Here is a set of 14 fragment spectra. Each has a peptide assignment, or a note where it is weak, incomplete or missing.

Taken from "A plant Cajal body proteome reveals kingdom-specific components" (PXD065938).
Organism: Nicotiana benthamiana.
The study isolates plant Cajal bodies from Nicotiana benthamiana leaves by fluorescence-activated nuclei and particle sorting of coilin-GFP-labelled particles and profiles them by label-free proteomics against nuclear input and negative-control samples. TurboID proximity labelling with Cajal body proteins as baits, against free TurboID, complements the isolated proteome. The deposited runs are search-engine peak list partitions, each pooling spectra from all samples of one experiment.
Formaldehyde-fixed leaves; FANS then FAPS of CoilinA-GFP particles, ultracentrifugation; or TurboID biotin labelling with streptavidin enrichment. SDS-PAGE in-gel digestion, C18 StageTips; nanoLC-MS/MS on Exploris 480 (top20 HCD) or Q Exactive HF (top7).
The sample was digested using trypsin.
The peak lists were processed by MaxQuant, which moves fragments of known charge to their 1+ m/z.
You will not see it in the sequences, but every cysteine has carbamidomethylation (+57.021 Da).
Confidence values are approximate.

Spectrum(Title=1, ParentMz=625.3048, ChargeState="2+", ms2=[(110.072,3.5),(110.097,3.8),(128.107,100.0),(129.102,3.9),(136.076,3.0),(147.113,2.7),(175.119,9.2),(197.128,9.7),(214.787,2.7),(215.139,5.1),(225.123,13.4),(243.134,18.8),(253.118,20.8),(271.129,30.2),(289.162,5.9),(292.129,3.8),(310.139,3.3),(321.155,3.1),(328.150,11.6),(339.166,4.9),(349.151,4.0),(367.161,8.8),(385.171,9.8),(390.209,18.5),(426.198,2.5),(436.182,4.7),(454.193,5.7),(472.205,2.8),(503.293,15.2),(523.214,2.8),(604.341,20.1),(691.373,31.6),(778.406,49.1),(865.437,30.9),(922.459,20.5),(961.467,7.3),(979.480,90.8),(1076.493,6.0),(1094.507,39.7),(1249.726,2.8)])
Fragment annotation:
y(1) +R: 175.119
y(2) +N: 289.162
y(3) +T: 390.209
y(4) +L: 503.293
y(5) +T: 604.341
y(6) +S: 691.373
y(7) +S: 778.406
y(8) +S: 865.437
y(9) +G: 922.459
y(10) +G: 979.480
y(11) +D: 1094.507
b(2) +[Acetyl]-LD: 271.129
b(3) +G: 328.150
b(4) +G: 385.171
b(5) +S: 472.205
y(10)-H2O: 961.467
y(11)-H2O: 1076.493
b(2)-H2O: 253.118
b(3)-H2O: 310.139
b(4)-H2O: 367.161
b(5)-H2O: 454.193
a(1): 128.107
a(2): 243.134
internal TL-H2O: 197.128
internal TL: 215.139
Peptide: [Acetyl]-LDGGSSSTLTNR
Match confidence: tentative, 55%
Alternatives: none

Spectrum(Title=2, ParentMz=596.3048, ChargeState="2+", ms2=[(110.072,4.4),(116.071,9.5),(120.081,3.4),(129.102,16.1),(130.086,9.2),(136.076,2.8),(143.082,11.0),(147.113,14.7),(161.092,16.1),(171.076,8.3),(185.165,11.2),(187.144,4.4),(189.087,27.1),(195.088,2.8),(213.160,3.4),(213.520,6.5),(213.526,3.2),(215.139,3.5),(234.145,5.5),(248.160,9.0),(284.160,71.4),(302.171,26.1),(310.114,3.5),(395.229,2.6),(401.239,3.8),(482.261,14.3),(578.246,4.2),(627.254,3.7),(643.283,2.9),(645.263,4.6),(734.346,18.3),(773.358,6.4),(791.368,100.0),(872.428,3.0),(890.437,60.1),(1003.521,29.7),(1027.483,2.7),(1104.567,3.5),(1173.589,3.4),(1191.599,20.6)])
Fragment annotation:
y(1) +K: 147.113
y(2) +T: 248.160
y(3) +F: 395.229
y(4) +S: 482.261
y(6) +HD: 734.346
y(7) +G: 791.368
y(8) +V: 890.437
y(9) +L: 1003.521
y(10) +T: 1104.567
b(2) +ST: 189.087
b(3) +L: 302.171
b(4) +V: 401.239
y(1)-H2O: 129.102
y(1)-NH3: 130.086
y(7)-H2O: 773.358
y(8)-H2O: 872.428
b(2)-H2O: 171.076
b(3)-H2O: 284.160
b(10)-H2O: 1027.483
a(2): 161.092
precursor: 1191.599
internal LV-CO: 185.165
internal TL-CO: 187.144
internal GH: 195.088
internal LV: 213.160
internal TL: 215.139
internal GHD: 310.114
imm. H: 110.072
imm. F: 120.081
Peptide: STLVGHDSFTK
Match confidence: leaning, 75%
Alternatives: none

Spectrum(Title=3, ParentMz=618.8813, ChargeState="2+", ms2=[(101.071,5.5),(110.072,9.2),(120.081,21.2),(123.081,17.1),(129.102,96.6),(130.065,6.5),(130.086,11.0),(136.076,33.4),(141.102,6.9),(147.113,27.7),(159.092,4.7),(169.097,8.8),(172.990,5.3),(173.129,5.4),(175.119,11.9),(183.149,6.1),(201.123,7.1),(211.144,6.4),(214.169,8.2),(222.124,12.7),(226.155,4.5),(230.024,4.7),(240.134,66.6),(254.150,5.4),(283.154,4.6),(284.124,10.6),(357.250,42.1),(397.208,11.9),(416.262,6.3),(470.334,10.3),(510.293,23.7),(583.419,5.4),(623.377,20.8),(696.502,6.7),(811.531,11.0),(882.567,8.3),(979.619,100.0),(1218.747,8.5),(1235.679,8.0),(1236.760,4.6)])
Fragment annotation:
y(1) +K: 147.113
y(3) +PI: 357.250
y(4) +I: 470.334
y(5) +I: 583.419
y(6) +L: 696.502
y(7) +D: 811.531
y(8) +A: 882.567
y(9) +P: 979.619
y(1)-H2O: 129.102
y(1)-NH3: 130.086
b(2)-H2O: 240.134
precursor: 1236.760
internal PA-CO: 141.102
internal PA: 169.097
internal IP-CO: 183.149
internal IP: 211.144
internal KP: 226.155
internal PAD: 284.124
internal PADL: 397.208
internal PADLI: 510.293
internal PADLII: 623.377
Peptide: EKPADLIIPIK
Match confidence: confident, 99%
Alternatives: none
Share of listed intensity explained: 73%
Cleavages seen: 8 of 10
Protein match: Peptide-N4-(N-acetyl-beta- glucosaminyl)asparagine amidase A-like (LOC104220039, A0A1U7W3D8)
Cleavage: one end was not made by the enzyme

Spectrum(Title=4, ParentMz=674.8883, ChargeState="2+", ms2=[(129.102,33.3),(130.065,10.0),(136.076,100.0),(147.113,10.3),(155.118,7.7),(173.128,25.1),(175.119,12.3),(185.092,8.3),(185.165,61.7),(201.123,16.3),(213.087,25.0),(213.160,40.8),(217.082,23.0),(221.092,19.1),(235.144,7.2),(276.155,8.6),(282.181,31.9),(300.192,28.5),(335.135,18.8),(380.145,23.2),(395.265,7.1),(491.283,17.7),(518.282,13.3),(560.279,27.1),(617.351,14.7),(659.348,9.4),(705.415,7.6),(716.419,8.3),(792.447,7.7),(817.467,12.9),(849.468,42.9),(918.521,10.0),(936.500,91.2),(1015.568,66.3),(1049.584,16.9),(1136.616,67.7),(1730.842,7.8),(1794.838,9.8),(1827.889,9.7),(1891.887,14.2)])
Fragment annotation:
y(1) +K: 147.113
y(2) +T[Formyl]: 276.155
y(4) +SK: 491.283
y(6) +TI: 705.415
y(7) +S: 792.447
y(8) +G: 849.468
y(9) +S: 936.500
y(10) +I: 1049.584
y(11) +S: 1136.616
b(2) +VL: 213.160
b(3) +S: 300.192
y(1)-H2O: 129.102
b(3)-H2O: 282.181
b(4)-H2O: 395.265
a(2): 185.165
internal LS-CO: 173.128
internal LS: 201.123
Peptide: VLSISGSTISKT[Formyl]K
Match confidence: tentative, 60%
Alternatives: VLSISGSTISK[Formyl]TK, doubtful, 25%
Too few site-determining ions to place the modification firmly.

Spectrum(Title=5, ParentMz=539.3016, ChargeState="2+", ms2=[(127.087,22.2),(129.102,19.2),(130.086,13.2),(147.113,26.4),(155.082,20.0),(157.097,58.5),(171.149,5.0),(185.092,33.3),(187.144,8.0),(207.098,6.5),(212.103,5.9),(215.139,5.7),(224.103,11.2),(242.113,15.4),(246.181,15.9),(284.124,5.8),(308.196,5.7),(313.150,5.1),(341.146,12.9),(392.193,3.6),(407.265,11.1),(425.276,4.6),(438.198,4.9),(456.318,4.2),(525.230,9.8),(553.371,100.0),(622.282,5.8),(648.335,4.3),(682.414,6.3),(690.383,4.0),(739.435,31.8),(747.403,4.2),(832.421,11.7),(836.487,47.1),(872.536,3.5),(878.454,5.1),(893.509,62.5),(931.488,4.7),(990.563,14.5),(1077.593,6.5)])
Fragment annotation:
y(1) +K: 147.113
y(2) +V: 246.181
y(4) +PL: 456.318
y(5) +P: 553.371
y(6) +E: 682.414
y(7) +G: 739.435
y(8) +P: 836.487
y(9) +G: 893.509
y(10) +P: 990.563
b(2) +SP: 185.092
b(3) +G: 242.113
b(6) +PGE: 525.230
b(7) +P: 622.282
b(9) +PL: 832.421
b(10) +V: 931.488
y(1)-H2O: 129.102
y(1)-NH3: 130.086
b(3)-H2O: 224.103
a(2): 157.097
precursor: 1077.593
internal PG-CO: 127.087
internal PG: 155.082
internal GPG: 212.103
internal PGE: 284.124
internal PPL: 308.196
internal GPGE: 341.146
internal PPLV: 407.265
internal PGPGE: 438.198
Peptide: SPGPGEPPLVK
Match confidence: leaning, 75%
Alternatives: none

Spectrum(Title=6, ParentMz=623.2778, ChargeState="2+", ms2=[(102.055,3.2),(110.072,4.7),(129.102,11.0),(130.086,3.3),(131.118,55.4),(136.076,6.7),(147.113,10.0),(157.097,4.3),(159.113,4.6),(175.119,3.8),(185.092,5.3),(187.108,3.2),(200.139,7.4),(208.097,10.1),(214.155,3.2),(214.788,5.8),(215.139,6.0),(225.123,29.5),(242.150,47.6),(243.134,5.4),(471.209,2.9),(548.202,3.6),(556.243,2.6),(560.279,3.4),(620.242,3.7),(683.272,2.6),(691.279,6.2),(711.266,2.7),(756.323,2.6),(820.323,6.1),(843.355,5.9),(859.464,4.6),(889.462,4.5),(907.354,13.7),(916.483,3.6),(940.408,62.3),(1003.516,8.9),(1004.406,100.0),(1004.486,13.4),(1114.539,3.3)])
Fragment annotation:
y(1) +K: 147.113
y(4) +M[Dioxidation]YM[Oxidation]: 620.242
y(5) +A: 691.279
y(6) +E: 820.323
y(7) +S: 907.354
y(8) +P: 1004.406
b(2) +LQ: 242.150
y(1)-H2O: 129.102
y(1)-NH3: 130.086
y(4)-CH4SO: 556.243
y(6)-CH4SO: 756.323
y(7)-CH4SO: 843.355
y(8)-CH4SO: 940.408
b(2)-NH3: 225.123
a(2): 214.155
internal PS-CO: 157.097
internal PS: 185.092
internal PSEAM[Dioxidation]: 548.202
internal PSEAM[Dioxidation]Y: 711.266
imm. E: 102.055
imm. Y: 136.076
Peptide: LQPSEAM[Dioxidation]YM[Oxidation]K
Match confidence: fairly confident, 90%
Alternatives: none
Share of listed intensity explained: 68%
Cleavages seen: 6 of 9

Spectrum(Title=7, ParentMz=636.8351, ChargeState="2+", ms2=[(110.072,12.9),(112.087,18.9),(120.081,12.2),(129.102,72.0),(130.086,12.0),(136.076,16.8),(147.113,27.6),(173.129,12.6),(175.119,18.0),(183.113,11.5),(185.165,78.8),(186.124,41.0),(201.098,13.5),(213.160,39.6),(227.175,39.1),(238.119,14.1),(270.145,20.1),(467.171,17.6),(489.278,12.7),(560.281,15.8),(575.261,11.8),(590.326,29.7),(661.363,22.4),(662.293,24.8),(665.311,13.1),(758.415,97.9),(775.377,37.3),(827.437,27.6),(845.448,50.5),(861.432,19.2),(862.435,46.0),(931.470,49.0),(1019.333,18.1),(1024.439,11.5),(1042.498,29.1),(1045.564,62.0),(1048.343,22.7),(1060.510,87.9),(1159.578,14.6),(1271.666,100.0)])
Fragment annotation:
y(1) +K: 147.113
y(4) +HQM[Dioxidation]: 575.261
y(5) +S: 662.293
y(6) +L: 775.377
y(8) +GV: 931.470
y(9) +E: 1060.510
y(10) +V: 1159.578
b(2) +IV: 213.160
y(1)-H2O: 129.102
y(1)-NH3: 130.086
y(9)-H2O: 1042.498
a(2): 185.165
imm. H: 110.072
Peptide: IVEGVLSHQM[Dioxidation]K
Match confidence: fairly confident, 90%
Alternatives: none
Share of listed intensity explained: 39%
Cleavages seen: 7 of 10

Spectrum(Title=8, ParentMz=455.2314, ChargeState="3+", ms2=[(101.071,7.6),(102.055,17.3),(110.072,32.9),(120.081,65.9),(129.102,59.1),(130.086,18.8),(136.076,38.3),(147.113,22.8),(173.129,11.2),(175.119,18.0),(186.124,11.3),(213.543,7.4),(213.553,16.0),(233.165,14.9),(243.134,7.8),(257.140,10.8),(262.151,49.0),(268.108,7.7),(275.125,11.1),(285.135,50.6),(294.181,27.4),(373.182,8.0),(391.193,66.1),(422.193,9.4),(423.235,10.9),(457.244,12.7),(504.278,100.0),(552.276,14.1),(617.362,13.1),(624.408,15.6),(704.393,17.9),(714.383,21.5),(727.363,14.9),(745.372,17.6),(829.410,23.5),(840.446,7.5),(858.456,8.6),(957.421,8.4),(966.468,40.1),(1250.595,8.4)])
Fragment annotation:
y(1) +K: 147.113
y(2) +F: 294.181
y(3) +Y: 457.244
y(6) +GSL: 714.383
y(7) +N[Deamidated]: 829.410
y(8) +H: 966.468
y(10) +FH: 1250.595
y(1)-H2O: 129.102
y(1)-NH3: 130.086
a(2): 233.165
internal FHH: 422.193
imm. H: 110.072
imm. F: 120.081
imm. Y: 136.076
Peptide: IFHHN[Deamidated]GSLYFK
Match confidence: confident, 99%
Alternatives: none
Share of listed intensity explained: 43%
Cleavages seen: 7 of 10

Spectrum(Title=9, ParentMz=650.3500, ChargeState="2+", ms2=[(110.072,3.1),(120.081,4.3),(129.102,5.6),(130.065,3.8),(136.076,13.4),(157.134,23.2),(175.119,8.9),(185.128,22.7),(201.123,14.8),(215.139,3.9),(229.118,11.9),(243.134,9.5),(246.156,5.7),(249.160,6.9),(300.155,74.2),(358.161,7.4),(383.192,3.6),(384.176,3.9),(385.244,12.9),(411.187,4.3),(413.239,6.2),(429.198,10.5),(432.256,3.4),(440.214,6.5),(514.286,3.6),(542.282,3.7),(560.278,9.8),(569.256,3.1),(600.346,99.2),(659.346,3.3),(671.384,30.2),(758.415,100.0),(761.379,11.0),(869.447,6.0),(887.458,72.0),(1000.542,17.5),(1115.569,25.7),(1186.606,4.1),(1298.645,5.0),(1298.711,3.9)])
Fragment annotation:
y(1) +R: 175.119
y(2) +A: 246.156
y(6): 600.346
y(7) +A: 671.384
y(8) +S: 758.415
y(9) +E: 887.458
y(10) +L: 1000.542
y(11) +D: 1115.569
y(12) +A: 1186.606
b(2) +LA: 185.128
b(3) +D: 300.155
b(4) +L: 413.239
b(5) +E: 542.282
y(9)-H2O: 869.447
a(2): 157.134
a(4): 385.244
a(5): 514.286
internal DL-CO: 201.123
internal LE-CO: 215.139
internal DL: 229.118
internal LE: 243.134
internal DLE: 358.161
internal ADLE: 429.198
Peptide: LADLESAP[Oxidation]AAVAR
Match confidence: tentative, 40%
Alternatives: none

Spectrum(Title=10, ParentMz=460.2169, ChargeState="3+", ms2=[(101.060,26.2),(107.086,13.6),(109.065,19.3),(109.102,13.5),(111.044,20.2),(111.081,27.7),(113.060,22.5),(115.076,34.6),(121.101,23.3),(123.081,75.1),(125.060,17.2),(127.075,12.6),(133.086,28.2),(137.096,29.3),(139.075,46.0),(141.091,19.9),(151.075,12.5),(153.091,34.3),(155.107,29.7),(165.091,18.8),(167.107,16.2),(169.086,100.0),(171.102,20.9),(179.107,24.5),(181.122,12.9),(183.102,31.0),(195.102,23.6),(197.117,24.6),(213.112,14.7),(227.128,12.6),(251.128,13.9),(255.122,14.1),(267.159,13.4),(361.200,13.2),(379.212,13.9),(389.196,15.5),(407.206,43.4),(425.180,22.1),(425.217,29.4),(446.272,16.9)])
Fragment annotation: nothing assigned
Peptide: unknown

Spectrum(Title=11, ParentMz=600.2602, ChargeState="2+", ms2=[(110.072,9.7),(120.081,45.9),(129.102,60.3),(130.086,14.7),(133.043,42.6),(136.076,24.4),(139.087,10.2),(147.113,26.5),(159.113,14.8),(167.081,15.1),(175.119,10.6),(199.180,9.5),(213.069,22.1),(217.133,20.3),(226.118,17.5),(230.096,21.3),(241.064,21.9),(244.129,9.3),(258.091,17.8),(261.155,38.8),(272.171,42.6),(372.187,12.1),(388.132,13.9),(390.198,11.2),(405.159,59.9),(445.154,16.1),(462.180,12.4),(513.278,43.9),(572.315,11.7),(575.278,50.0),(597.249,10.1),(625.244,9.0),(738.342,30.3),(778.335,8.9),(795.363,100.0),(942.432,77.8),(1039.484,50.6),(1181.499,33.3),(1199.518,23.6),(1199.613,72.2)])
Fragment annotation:
y(1) +K: 147.113
y(2) +N: 261.155
y(3) +E: 390.198
y(5) +GQ: 575.278
y(6) +Y: 738.342
y(7) +G: 795.363
y(8) +F: 942.432
y(9) +P: 1039.484
b(2) +CP: 258.091
b(3) +F: 405.159
b(4) +G: 462.180
b(5) +Y: 625.244
y(1)-H2O: 129.102
y(1)-NH3: 130.086
y(2)-NH3: 244.129
y(3)-H2O: 372.187
y(7)-NH3: 778.335
a(1): 133.043
a(2): 230.096
a(5): 597.249
precursor: 1199.518
imm. F: 120.081
imm. Y: 136.076
Peptide: CPFGYGQENK
Match confidence: confident, 99%
Alternatives: none
Share of listed intensity explained: 66%
Cleavages seen: 8 of 9
Cleavage: one end was not made by the enzyme

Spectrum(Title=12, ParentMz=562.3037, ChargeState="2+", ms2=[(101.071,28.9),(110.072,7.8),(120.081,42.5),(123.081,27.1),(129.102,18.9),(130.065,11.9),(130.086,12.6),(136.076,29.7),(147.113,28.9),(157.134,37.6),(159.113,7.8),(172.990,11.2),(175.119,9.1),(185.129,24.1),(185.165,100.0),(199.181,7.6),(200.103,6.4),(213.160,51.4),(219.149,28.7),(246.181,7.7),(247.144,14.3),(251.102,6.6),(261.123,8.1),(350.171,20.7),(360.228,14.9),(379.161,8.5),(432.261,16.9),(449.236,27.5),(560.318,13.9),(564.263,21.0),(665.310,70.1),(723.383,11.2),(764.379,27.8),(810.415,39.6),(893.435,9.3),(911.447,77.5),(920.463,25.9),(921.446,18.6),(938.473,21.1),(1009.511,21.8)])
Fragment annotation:
y(1) +K: 147.113
y(4) +NST: 449.236
y(5) +N[Deamidated]: 564.263
y(6) +T: 665.310
y(7) +V: 764.379
y(8) +F: 911.447
b(2) +LV: 213.160
b(3) +F: 360.228
y(1)-H2O: 129.102
y(1)-NH3: 130.086
y(8)-H2O: 893.435
a(2): 185.165
internal VF-CO: 219.149
internal VF: 247.144
imm. F: 120.081
Peptide: LVFVTN[Deamidated]NSTK
Match confidence: fairly confident, 95%
Alternatives: none
Share of listed intensity explained: 56%
Cleavages seen: 6 of 9

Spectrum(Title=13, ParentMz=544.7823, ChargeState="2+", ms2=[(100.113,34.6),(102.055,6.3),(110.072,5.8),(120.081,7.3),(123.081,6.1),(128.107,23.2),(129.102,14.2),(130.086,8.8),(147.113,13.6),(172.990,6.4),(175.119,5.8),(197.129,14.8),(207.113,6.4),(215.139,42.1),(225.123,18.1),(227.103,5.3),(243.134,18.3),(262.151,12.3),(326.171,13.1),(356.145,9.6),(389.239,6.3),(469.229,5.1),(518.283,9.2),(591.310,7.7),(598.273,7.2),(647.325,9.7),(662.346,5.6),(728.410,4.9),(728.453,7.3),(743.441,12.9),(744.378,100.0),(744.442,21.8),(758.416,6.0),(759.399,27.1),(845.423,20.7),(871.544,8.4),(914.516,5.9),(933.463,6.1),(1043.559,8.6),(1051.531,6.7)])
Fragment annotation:
y(1) +K: 147.113
y(3) +LE: 389.239
y(4) +E: 518.283
y(5) +E: 647.325
y(6) +P: 744.378
y(7) +T: 845.423
b(2) +EL: 243.134
y(1)-H2O: 129.102
y(1)-NH3: 130.086
b(2)-H2O: 225.123
b(3)-H2O: 326.171
a(1): 102.055
a(2): 215.139
internal PE: 227.103
internal PEE: 356.145
internal PEEL: 469.229
internal PEELE: 598.273
Peptide: ELTPEELEK selected as M+1
Match confidence: confident, 99%
Alternatives: none
Share of listed intensity explained: 55%
Cleavages seen: 6 of 8

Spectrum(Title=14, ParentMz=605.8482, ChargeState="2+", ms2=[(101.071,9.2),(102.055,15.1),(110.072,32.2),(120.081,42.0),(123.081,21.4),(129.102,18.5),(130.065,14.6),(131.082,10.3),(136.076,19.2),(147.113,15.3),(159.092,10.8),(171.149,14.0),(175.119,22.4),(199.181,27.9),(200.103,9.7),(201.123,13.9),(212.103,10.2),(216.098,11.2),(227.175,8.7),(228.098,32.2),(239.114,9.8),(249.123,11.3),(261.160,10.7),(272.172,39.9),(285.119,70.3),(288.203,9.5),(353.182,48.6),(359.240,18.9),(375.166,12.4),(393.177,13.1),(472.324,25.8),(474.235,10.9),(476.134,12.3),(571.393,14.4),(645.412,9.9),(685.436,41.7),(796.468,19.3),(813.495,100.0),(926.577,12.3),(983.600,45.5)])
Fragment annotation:
y(1) +R: 175.119
y(2) +L: 288.203
y(3) +A: 359.240
y(4) +L: 472.324
y(5) +V: 571.393
y(6) +N: 685.436
y(7) +Q: 813.495
y(8) +I: 926.577
y(9) +G: 983.600
b(2) +[Delta:H(2)C(2)]-SN: 228.098
b(3) +G: 285.119
y(7)-NH3: 796.468
a(2): 200.103
imm. Q: 101.071
Peptide: [Delta:H(2)C(2)]-SNGIQNVLALR
Match confidence: leaning, 80%
Alternatives: none